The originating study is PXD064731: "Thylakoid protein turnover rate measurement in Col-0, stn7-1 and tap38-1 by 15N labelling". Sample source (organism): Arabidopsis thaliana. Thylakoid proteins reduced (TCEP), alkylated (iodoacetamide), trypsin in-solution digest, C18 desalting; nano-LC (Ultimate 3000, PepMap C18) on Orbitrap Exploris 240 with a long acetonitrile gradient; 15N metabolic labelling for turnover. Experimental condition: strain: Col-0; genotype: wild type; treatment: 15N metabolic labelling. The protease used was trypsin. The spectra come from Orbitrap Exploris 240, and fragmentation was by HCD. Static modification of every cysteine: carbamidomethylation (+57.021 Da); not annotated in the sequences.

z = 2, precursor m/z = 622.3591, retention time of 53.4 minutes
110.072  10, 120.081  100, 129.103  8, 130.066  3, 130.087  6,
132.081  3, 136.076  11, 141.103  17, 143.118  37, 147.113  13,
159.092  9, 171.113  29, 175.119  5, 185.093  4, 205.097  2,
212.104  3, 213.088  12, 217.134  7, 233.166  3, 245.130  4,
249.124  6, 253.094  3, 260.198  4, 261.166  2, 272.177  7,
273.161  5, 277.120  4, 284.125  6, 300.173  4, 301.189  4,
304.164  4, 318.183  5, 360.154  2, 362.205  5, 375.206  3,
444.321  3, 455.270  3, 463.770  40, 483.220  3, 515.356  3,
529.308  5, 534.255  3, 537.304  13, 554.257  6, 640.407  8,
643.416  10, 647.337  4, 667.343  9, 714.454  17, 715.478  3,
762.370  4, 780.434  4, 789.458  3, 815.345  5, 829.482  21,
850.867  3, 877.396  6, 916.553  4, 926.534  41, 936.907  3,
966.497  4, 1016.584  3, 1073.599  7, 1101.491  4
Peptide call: AVFPDAGAAALLK (secure)
Chemical formula: C58H94N14O16
Calculated mass: 1242.6972 Da
Bond coverage: 9 of 12
Matched peaks:
147.113	y1
260.198	y2
444.321	y4
515.356	y5
643.416	y7
714.454	y8
829.482	y9
926.534	y10
463.770	y10 2+
1073.599	y11
537.304	y11 2+
171.113	b2
318.183	b3
129.103	y1-H2O
130.087	y1-NH3
300.173	b3-H2O
143.118	a2
185.093	int(PD-CO)
213.088	int(PD)
217.134	int(FP-CO)
245.130	int(FP)
284.125	int(PDA)
360.154	int(FPD)
483.220	int(PDAGAA)
120.081	F immonium
Apparently also in the isolation window: IWFGIATAHDFESHDDITEER (4+, m/z 623.04): y1 175.119, y2 304.164, y4 534.255, y5 647.337, y6 762.370, y7 877.396, y9 1101.491